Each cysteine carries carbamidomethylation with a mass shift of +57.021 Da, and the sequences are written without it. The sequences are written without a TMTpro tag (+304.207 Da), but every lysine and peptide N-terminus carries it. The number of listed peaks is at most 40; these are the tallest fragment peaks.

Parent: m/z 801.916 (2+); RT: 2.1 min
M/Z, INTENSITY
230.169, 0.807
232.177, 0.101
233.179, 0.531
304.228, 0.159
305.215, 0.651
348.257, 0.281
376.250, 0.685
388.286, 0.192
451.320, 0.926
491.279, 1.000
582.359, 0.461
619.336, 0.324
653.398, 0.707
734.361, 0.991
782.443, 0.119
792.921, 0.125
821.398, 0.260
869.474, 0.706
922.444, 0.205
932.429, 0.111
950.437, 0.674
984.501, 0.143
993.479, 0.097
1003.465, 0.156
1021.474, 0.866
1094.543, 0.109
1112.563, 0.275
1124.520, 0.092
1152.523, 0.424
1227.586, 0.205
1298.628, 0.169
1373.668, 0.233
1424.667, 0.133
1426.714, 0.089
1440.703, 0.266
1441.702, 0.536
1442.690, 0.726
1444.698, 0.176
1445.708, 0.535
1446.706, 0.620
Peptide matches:
#1 ADQDSEAMK (99%)
Modifications: only the fixed ones
Formula: C54[13C]14H113N13[15N]4O24S
Theoretical neutral mass: 1601.8216 Da
Explained intensity: 67%
Backbone bonds with an ion: 8 of 8
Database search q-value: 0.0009
Protein match: Talin-1 (TLN1, Q9Y490)
Residues: 2446-2454
Observed mass: 1601.817 Da
Peak annotations:
- b2, 491.279
- b4, 734.361
- y1, 451.320
- b7, 1021.474
- y3, 653.398
- y5, 869.474
- b1, 376.250
- b6, 950.437
- whole tag, 305.215
- y2, 582.359
- b8, 1152.523
- b3, 619.336
- a1, 348.257
- y7, 1112.563
- b5, 821.398
- y8, 1227.586
- a6, 922.444
- b7-18, 1003.465
- y6, 984.501
- precursor-18(2+), 792.921
- y4, 782.443
- b6-18, 932.429
- y7-18, 1094.543
- a7, 993.479
- a8, 1124.520

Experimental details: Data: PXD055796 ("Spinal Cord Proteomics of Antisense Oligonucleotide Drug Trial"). The sample analysed here came from Homo sapiens. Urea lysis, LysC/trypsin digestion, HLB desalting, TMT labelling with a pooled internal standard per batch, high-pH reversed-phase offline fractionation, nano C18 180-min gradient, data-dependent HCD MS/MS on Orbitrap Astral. Sample details: run type: fraction series; material: spinal cord tissue; extract: high-pH reversed-phase peptide fraction; fraction: 43. Digestion enzyme: trypsin. Measured on Orbitrap Astral (HCD).